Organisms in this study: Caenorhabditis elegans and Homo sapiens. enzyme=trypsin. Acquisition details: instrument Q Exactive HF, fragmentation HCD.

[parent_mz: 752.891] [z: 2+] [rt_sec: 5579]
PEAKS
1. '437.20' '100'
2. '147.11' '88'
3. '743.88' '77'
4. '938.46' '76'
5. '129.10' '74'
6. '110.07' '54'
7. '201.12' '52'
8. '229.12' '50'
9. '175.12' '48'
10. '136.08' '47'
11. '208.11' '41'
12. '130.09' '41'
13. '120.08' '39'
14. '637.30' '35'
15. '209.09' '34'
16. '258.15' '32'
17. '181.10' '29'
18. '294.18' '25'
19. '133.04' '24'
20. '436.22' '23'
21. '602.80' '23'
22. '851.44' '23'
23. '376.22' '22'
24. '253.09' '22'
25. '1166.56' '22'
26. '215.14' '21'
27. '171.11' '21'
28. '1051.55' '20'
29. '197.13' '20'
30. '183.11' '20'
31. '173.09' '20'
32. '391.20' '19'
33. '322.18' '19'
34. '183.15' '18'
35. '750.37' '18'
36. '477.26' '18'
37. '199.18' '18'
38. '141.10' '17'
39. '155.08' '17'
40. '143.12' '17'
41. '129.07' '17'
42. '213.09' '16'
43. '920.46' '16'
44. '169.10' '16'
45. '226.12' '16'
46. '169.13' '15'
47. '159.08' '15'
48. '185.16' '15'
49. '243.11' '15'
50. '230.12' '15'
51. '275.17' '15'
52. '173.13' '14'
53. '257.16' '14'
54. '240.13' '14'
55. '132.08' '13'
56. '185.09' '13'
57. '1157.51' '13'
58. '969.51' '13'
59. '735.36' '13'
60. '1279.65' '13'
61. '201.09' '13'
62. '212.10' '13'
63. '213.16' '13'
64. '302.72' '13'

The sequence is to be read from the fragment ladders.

Precursor at m/z 752.891 and 2+, hence neutral mass 1503.767 Da.

y series | from C-terminus | start H2O + H+ (19.018):
y1 147.11: +128.09 = K
y2 275.17: +128.06 = Q
y3 376.22: +101.05 = T
y4 477.26: +101.04 = T
y5 637.30: +160.04 = C(+57.02)
y6 750.37: +113.07 = L/I
y8 938.46: +188.09 = a gap, perhaps S + T
y9 1051.55: +113.09 = L/I
y10 1166.56: +115.01 = D
y11 1279.65: +113.09 = L/I
Interval from the last y ion to the full peptide (MH+): 225.12 = a gap, perhaps P + Q

So far the sequence reads [225.12]LDL[188.09]LC(+57.02)TTQK, with masses in place of the unread parts. Each L may be isoleucine.

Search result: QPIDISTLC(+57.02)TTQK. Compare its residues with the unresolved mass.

225.12 Da is QP, whose residues add up to 225.111.
188.09 Da is ST, whose residues add up to 188.080.
The whole peptide comes to 1503.760 Da, against 1503.767 measured.

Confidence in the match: very strong, 99%
What each peak is: y1 at 147.11; y2 at 275.17; y3 at 376.22; y4 at 477.26; y5 at 637.30; y6 at 750.37; y7 at 851.44; y8 at 938.46; y9 at 1051.55; y10 at 1166.56; y11 at 1279.65; b2 at 226.12; y1-H2O at 129.10; y1-NH3 at 130.09; y2-H2O at 257.16; y2-NH3 at 258.15; y8-H2O at 920.46; b2-H2O at 208.11; b2-NH3 at 209.09; b3-NH3 at 322.18; b4-H2O at 436.22; b4-NH3 at 437.20; prec-H2O²⁺ at 743.88; internal IS-CO at 173.13; internal IS-H2O at 183.11; internal TL-H2O at 197.13; internal IS at 201.12; internal TQ-H2O at 212.10; internal TL at 215.14; internal ID at 229.12; internal TQ at 230.12; imm. C(cam) at 133.04